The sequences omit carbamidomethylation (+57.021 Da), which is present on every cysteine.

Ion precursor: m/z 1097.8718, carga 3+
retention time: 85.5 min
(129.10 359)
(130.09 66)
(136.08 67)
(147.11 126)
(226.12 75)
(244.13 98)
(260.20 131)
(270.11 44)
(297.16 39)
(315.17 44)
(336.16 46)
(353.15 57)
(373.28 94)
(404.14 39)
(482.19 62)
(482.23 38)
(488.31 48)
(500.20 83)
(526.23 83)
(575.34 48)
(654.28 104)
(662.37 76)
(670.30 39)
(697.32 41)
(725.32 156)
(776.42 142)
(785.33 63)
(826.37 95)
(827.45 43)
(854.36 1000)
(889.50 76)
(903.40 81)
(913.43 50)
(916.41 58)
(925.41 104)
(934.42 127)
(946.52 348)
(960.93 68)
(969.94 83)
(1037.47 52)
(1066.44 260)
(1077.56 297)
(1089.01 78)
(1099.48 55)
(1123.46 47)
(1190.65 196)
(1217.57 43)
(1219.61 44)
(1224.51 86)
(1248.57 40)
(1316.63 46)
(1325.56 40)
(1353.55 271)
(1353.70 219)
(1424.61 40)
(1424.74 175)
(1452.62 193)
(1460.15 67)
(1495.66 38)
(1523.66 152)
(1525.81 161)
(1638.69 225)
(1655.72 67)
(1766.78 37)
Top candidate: [Gln->pyro-Glu]-QREEQAEPDGTEVADKTAYLMGLNSSDLLK (confidence 0.99)
Modified residues: cyclisation to pyroglutamate on the N-terminus
Theoretical neutral mass: 3290.5613 Da
Error: +9.8 ppm
Protein: Myosin-3 (MYH3, P11055)
Position in protein: 369-398
Observed mass: 3290.594 Da
Marked peaks:
(129.10 359) "y1-18"
(130.09 66) "y1-17"
(136.08 67) "imm(Y)"
(147.11 126) "y1"
(226.12 75) "unknown"
(244.13 98) "internal DK"
(260.20 131) "y2"
(270.11 44) "internal PDG"
(297.16 39) "unknown"
(315.17 44) "internal ADK"
(336.16 46) "internal TAY"
(353.15 57) "unknown"
(373.28 94) "y3"
(404.14 39) "internal NSSD"
(482.19 62) "unknown"
(482.23 38) "unknown"
(488.31 48) "y4"
(500.20 83) "internal PDGTE"
(526.23 83) "b4"
(575.34 48) "y5"
(654.28 104) "b5"
(662.37 76) "y6"
(670.30 39) "unknown"
(697.32 41) "a6"
(725.32 156) "b6"
(776.42 142) "y7"
(785.33 63) "unknown"
(826.37 95) "a7"
(827.45 43) "y15(2+)"
(854.36 1000) "b7"
(889.50 76) "y8"
(903.40 81) "unknown"
(913.43 50) "unknown"
(916.41 58) "unknown"
(925.41 104) "b17-18(2+)"
(934.42 127) "b17(2+)"
(946.52 348) "y9"
(960.93 68) "b18-18(2+)"
(969.94 83) "b18(2+)"
(1037.47 52) "unknown"
(1066.44 260) "b9"
(1077.56 297) "y10"
(1089.01 78) "unknown"
(1099.48 55) "unknown"
(1123.46 47) "b10"
(1190.65 196) "y11"
(1217.57 43) "unknown"
(1219.61 44) "y23(2+)"
(1224.51 86) "b11"
(1248.57 40) "unknown"
(1316.63 46) "unknown"
(1325.56 40) "a12"
(1353.55 271) "b12"
(1353.70 219) "y12"
(1424.61 40) "unknown"
(1424.74 175) "y13"
(1452.62 193) "b13"
(1460.15 67) "b27(2+)"
(1495.66 38) "a14"
(1523.66 152) "b14"
(1525.81 161) "y14"
(1638.69 225) "b15"
(1655.72 67) "unknown"
(1766.78 37) "b16"

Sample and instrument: Sampled organism(s): Homo sapiens. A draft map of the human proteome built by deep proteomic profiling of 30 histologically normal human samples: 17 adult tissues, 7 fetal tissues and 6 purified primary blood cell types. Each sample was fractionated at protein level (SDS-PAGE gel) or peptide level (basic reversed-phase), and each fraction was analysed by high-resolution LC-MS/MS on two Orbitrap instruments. Conditions of this sample: clinical group: histologically normal; time: fetal; material: liver; extract: basic reversed-phase peptide fractionation; method: basic reversed-phase fractionation, LTQ Orbitrap Elite; fraction: 17. The proteins had been digested by trypsin. Fragmentation: HCD.